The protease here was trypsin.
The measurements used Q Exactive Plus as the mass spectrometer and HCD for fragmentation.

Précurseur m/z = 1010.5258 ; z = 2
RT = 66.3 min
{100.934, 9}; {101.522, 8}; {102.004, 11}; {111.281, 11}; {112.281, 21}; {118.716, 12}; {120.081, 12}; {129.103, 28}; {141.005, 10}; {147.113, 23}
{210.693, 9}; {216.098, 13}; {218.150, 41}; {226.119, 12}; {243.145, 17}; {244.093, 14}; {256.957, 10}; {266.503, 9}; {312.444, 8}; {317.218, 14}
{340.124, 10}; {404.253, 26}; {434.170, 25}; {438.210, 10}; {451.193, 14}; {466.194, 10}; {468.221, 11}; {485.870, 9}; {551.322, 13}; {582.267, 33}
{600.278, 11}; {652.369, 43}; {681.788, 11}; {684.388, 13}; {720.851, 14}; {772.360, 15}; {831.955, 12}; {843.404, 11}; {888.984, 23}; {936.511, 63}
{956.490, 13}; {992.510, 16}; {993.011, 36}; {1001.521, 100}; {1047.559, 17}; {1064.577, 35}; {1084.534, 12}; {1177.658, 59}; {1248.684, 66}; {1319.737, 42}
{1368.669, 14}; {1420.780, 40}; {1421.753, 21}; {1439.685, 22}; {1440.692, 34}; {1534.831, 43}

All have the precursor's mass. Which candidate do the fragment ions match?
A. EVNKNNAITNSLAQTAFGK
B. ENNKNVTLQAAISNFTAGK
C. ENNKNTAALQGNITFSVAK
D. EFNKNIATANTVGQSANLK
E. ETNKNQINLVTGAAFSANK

Candidate C. The matched b and y ions number 1 for A, 7 for B, 22 for C, 1 for D and 1 for E.

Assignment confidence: 0.99
Matched peaks: 120.081 Imm-F | 129.103 y1-H2O | 147.113 y1 | 216.098 a2 | 218.150 y2 | 243.145 internal NK | 244.093 b2 | 317.218 y3 | 340.124 b3-H2O | 404.253 y4 | 468.221 b4-H2O | 551.322 y5 | 582.267 b5-H2O | 600.278 b5 | 652.369 y6 | 772.360 b7 | 831.955 y16++ | 843.404 b8 | 888.984 y17++ | 936.511 y9 | 956.490 b9 | 1001.521 precursor-H2O++ | 1047.559 y10-NH3 | 1064.577 y10 | 1084.534 b10 | 1177.658 y11 | 1248.684 y12 | 1319.737 y13 | 1368.669 b13 | 1420.780 y14 | 1534.831 y15